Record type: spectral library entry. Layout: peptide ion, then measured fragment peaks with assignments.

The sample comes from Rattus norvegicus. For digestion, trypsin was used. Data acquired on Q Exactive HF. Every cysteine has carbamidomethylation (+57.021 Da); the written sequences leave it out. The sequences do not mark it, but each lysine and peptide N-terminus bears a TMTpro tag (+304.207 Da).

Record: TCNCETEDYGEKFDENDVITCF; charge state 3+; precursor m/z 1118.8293
116.016  2 | 119.081  29 | 120.081  7 = Imm-F
136.076  11 = Imm-Y | 138.055  4 | 145.097  3
153.066  2 | 166.086  3 = y1 | 199.071  2
204.087  3 | 215.139  3 = IT internal | 227.049  8
230.077  3 = ND internal | 230.170  5 | 233.180  4
234.091  10 = TC-CO internal | 245.077  3 = ED internal | 262.085  49 = TC internal
264.069  5 | 280.111  4 | 305.215  8 = whole tag
308.106  11 = y2-H2O | 309.090  9 | 326.117  48 = y2
329.145  4 = NDV internal | 346.125  4 = TED internal | 357.159  6
359.120  3 = DEN internal | 388.288  7 | 406.262  10 = b1
427.165  21 = y3 | 474.146  4 = DEND internal | 540.249  4 = y4
566.292  8 = b2 | 619.374  5 = GEK internal | 621.216  4
680.336  19 = b3 | 695.405  3 = KFD internal | 697.363  3
749.360  7 | 766.443  2 = GEKF internal | 782.436  3 = YGEK internal
812.371  4 = a4 | 824.449  3 = EKFD internal | 840.366  18 = b4
878.400  3 | 881.469  5 | 897.463  2
941.413  4 = a5 | 952.381  2 = b5-NH3 | 969.409  30 = b5
1010.513  3 | 1035.420  2 | 1042.463  3 = a6
1044.534  4 | 1052.442  8 = b6-H2O | 1053.519  10
1070.457  18 = b6 | 1152.586  3 | 1173.575  2
1181.487  4 = b7-H2O | 1199.499  13 = b7 | 1221.567  4
1239.583  15 | 1287.602  3 | 1296.512  10 = b8-H2O
1314.527  37 = b8 | 1338.650  5 | 1402.646  10
1477.591  9 = b9 | 1501.714  3 | 1517.676  5
1534.610  4 = b10 | 1663.655  6 = b11 | 1680.681  3
1747.761  2 | 2067.965  10 = a12 | 2077.940  9 = b12-H2O
2095.956  44 = b12 | 2215.030  8 = a13 | 2225.008  3 = b13-H2O
2237.077  3 | 2243.025  21 = b13 | 2340.030  7 = b14-H2O
2358.052  32 = b14 | 2459.097  3 = a15 | 2469.079  2 = b15-H2O
2487.097  15 = b15 | 2583.118  3 = b16-H2O | 2601.139  11 = b16
2681.131  3 | 2698.146  28 = b17-H2O | 2716.165  100 = b17
2769.222  5 | 2787.236  9 = a18 | 2797.214  8 = b18-H2O
2815.234  27 = b18 | 2910.297  2 = b19-H2O | 2928.319  8 = b19
3011.354  3 = b20-H2O
Match confidence: 99%

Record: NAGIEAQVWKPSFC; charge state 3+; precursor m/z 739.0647
110.071  15 | 120.081  42 = Imm-F | 136.076  7
155.082  4 | 157.097  7 = PS-CO internal | 159.092  31 = Imm-W
162.022  4 | 167.082  15 = PS-H2O internal | 179.049  52 = y1
183.076  7 | 185.092  14 = PS internal | 200.103  14 = AQ internal
207.113  4 | 230.170  12 | 232.177  5
233.180  7 | 243.134  5 = IE internal | 305.215  48 = whole tag
311.135  5 = EAQ-H2O internal | 314.150  18 = PSF-H2O internal | 323.225  14
326.117  52 = y2 | 329.146  4 = EAQ internal | 332.161  12 = PSF internal
348.257  5 | 388.288  50 | 413.149  10 = y3
418.294  4 | 419.258  16 = b1 | 451.320  31
461.304  40 | 490.295  14 = b2 | 510.202  88 = y4
522.358  17 | 530.362  4 = KP internal | 546.313  5
547.316  84 = b3 | 552.368  4 | 564.405  4
591.394  4 = WK-CO internal | 602.363  6 | 619.390  36 = WK internal
632.406  18 = a4 | 647.384  10 | 659.398  5
660.401  97 = b4 | 664.436  5 | 694.365  16
718.458  14 = VWK internal | 759.470  11 | 761.448  5 = a5
765.400  5 | 788.436  4 | 788.970  7
789.443  100 = b5 | 792.426  6 | 829.490  4
832.485  4 = a6 | 835.429  7 | 846.516  4 = QVWK internal
852.433  7 | 856.524  6 | 860.480  54 = b6
877.508  7 | 891.494  5 | 942.505  29 = y5
953.575  6 | 960.543  8 = a7 | 980.491  5
988.539  58 = b7 | 1017.518  4 | 1059.616  4 = a8
1087.608  39 = b8 | 1118.720  4 | 1128.584  22 = y6
1190.628  4 | 1227.655  5 = y7 | 1251.755  4
1255.768  5 | 1273.688  17 = b9 | 1273.802  4
1290.715  12 | 1412.891  19 | 1414.872  7
1477.860  4 | 1536.854  7 | 1544.855  5
1548.866  10 | 1627.959  5 | 1629.978  5
1677.995  22 = a10 | 1687.964  5 | 1705.989  55 = b10
2123.167  26 | 2151.167  17 | 2214.259  4
2298.233  9 | 2355.255  6 | 2371.268  4
2482.313  4
Match confidence: 99%

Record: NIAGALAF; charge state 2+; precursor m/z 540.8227
110.071  3 | 120.081  16 = Imm-F | 136.076  2
156.077  3 | 157.134  4 = IA-CO internal | 166.086  21 = y1
185.128  4 = IA internal | 191.118  2 | 217.133  1
230.170  1 | 237.123  10 = y2 | 242.150  1 = IAG internal
255.145  1 | 263.139  1 | 305.214  2 = whole tag
348.256  2 | 366.222  1 | 376.252  1
418.298  1 | 419.257  12 = b1 | 451.320  2
491.279  4 | 504.347  5 = a2 | 522.267  1
532.342  25 = b2 | 603.379  28 = b3 | 604.360  2
621.336  1 | 659.396  1 | 660.400  87 = b4
703.443  19 = a5 | 714.412  1 = b5-NH3 | 730.436  1
731.437  100 = b5 | 776.412  2 | 816.526  2 = a6
844.521  8 = b6
Match confidence: 99%